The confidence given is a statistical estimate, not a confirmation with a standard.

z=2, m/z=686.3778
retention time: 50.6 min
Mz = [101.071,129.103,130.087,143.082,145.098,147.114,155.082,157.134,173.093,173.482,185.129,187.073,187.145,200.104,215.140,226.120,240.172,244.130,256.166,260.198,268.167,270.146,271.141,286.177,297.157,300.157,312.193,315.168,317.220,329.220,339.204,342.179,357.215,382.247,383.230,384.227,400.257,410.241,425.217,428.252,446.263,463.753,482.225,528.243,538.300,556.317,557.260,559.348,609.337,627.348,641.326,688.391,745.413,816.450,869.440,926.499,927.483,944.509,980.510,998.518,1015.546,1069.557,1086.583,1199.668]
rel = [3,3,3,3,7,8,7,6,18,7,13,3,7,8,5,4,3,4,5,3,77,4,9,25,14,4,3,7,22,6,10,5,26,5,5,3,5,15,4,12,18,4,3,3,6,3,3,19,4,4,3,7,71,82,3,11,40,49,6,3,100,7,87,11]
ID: ATIAAQAGEIEGLK
Estimated probability: 0.99
Modified residues: none
Theoretical neutral mass: 1370.7405 Da
Precursor error: +0.4 ppm
Explained intensity: 91%
From protein: Uncharacterized protein (DVU_0851, Q72DS8)
Organism: Nitratidesulfovibrio vulgaris
Peaks accounted for: y1 at 147.114, y2 at 260.198, y3 at 317.220, y4 at 446.263, y5 at 559.348, y6 at 688.391, y7 at 745.413, y8 at 816.450, y9 at 944.509, y10 at 1015.546, y11 at 1086.583, y12 at 1199.668, b2 at 173.093, b3 at 286.177, b4 at 357.215, b5 at 428.252, b7 at 627.348, b10 at 926.499, y1-H2O at 129.103, y1-NH3 at 130.087, y9-NH3 at 927.483, y9-H2O 2+ at 463.753, y10-NH3 at 998.518, y11-NH3 at 1069.557, b2-H2O at 155.082, b3-H2O at 268.167, b4-H2O at 339.204, b5-H2O at 410.241, b6-H2O at 538.300, b7-H2O at 609.337, a2 at 145.098, a4 at 329.220, a5 at 400.257, int. AA at 143.082, int. IA-CO at 157.134, int. IA at 185.129, int. GE at 187.073, int. TI-CO at 187.145, int. AQ at 200.104, int. TI at 215.140, int. IAA at 256.166, int. AAQ at 271.141, int. GEI at 300.157, int. AAQA at 342.179, int. IAAQ at 384.227, immonium Q at 101.071

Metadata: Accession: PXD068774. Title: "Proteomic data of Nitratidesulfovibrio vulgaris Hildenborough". The specimen is from Nitratidesulfovibrio vulgaris str. Hildenborough. Recorded for this sample: strain: Hildenborough DSM 644; material: whole cell pellet; treatment: no sulfamethoxazole; dose: 0 µM; medium: hydrogen, acetate, sulfate; time: day 31, late stationary phase; extract: tryptic digest of crude extract. The sample was digested using trypsin. Data were collected with HCD fragmentation on Orbitrap Fusion.